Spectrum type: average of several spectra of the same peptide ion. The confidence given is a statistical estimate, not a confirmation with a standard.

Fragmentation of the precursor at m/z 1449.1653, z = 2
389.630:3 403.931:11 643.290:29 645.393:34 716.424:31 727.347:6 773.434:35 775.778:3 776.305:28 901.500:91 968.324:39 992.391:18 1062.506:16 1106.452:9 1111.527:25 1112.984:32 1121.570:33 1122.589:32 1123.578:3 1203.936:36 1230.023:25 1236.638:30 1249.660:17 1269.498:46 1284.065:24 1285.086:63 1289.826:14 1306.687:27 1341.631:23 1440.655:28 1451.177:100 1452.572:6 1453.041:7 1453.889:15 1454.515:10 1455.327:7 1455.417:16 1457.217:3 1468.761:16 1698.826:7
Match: C[Carbamidomethyl]GLPTNFDSNYC[Carbamidomethyl]YALGYGAGALLQSGK (fairly high)
Monoisotopic mass: 2896.3160 Da
Backbone bonds with an ion: 11 of 26
Ion assignments: 645.393 y6, 716.424 y7, 773.434 y8, 901.500 y10, 1121.570 y12, 1468.761 y15, 1284.065 y24^2+, 643.290 b6, 992.391 b9, 1106.452 b10, 1269.498 b11, 1440.655 p-NH3^2+, 1122.589 y12 iso1, 1123.578 y12 iso2

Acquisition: Taxon: Zea mays. The fragmentation method was CID.